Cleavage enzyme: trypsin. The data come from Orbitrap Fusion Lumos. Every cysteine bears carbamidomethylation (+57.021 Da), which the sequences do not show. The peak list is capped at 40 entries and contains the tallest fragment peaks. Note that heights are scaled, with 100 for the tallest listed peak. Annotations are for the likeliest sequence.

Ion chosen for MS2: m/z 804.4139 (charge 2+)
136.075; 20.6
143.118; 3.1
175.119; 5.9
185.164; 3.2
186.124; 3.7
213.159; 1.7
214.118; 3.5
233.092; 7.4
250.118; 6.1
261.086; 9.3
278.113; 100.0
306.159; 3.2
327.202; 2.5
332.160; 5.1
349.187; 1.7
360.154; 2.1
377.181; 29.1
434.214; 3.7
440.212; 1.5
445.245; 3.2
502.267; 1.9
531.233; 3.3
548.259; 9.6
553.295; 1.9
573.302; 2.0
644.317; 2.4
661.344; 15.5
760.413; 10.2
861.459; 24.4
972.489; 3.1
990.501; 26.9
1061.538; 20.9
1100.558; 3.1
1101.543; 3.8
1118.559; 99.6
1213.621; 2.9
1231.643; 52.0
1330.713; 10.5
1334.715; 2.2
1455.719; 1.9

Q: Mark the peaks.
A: 136.075 imm(Y); 175.119 y1; 185.164 int(VL-CO); 186.124 int(NV-CO); 213.159 int(VL); 214.118 int(NV); 250.118 a2; 261.086 b2-NH3; 278.113 b2; 306.159 y2; 327.202 int(NVL); 349.187 a3; 360.154 b3-NH3; 377.181 b3; 434.214 y3; 531.233 y4-NH3; 548.259 y4; 644.317 y5-NH3; 661.344 y5; 760.413 y6; 861.459 y7; 972.489 y8-H2O; 990.501 y8; 1061.538 y9; 1100.558 y10-H2O; 1101.543 y10-NH3; 1118.559 y10; 1231.643 y11; 1330.713 y12

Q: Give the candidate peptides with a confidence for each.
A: YNVLGAETVLNQMR (confidence 99%)

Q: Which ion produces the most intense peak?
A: It is b2 at m/z 278.113: the first 2 residues (YN), charge 1+.

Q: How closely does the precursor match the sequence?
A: The theoretical m/z is 804.4141, which gives an error of -0.3 ppm.